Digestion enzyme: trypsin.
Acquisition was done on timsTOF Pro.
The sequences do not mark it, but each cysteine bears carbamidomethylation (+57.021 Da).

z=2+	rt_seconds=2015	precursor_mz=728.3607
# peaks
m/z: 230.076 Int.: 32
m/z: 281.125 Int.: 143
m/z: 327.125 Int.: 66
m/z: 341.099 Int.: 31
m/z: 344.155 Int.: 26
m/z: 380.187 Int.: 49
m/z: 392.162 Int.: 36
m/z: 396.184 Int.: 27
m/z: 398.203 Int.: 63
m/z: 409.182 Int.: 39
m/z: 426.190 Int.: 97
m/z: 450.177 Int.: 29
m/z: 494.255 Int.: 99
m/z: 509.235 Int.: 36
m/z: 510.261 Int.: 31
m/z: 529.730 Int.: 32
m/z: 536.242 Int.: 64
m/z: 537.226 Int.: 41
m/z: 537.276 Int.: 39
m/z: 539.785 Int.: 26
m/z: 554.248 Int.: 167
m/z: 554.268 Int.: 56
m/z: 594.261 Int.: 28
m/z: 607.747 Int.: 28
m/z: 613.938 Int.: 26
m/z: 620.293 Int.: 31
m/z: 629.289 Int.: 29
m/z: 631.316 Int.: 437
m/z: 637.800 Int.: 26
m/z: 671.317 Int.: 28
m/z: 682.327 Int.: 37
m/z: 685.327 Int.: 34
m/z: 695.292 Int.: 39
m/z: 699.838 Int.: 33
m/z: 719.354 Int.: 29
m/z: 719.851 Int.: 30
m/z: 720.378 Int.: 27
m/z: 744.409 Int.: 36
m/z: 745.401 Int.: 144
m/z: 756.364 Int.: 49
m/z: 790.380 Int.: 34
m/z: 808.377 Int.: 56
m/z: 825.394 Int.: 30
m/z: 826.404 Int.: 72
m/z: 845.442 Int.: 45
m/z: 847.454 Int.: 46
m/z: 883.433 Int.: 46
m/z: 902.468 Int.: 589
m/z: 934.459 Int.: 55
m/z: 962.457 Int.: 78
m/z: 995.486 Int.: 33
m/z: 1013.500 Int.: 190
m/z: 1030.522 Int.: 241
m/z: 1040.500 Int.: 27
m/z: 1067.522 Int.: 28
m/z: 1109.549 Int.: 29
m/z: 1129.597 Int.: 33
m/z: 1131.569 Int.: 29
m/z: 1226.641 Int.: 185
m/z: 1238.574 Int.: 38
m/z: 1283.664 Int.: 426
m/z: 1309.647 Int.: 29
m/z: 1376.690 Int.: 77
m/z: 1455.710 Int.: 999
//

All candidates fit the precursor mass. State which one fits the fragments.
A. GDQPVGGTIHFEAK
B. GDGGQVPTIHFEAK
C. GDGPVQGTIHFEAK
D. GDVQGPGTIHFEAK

GDGPVQGTIHFEAK, choice C. Ion types: b and y; matched: 11 for A, 11 for B, 17 for C and 11 for D.

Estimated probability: 0.99
Fragment matches:
mz,ion
1455.710,parent
902.468,y8
631.316,y5
1283.664,y12
1030.522,y9
1013.500,y9-17
1226.641,y11
554.248,b6
494.255,y4
426.190,b5
962.457,b10
327.125,b4
536.242,b6-18
398.203,a5
808.377,b9-17
934.459,a10
845.442,y7
537.226,b6-17
695.292,b8-17
1238.574,b12
744.409,y6
699.838,y13^2
1129.597,y10
230.076,b3
825.394,b9
719.851,parent-17^2
719.354,parent-18^2
1109.549,b11
594.261,b7-17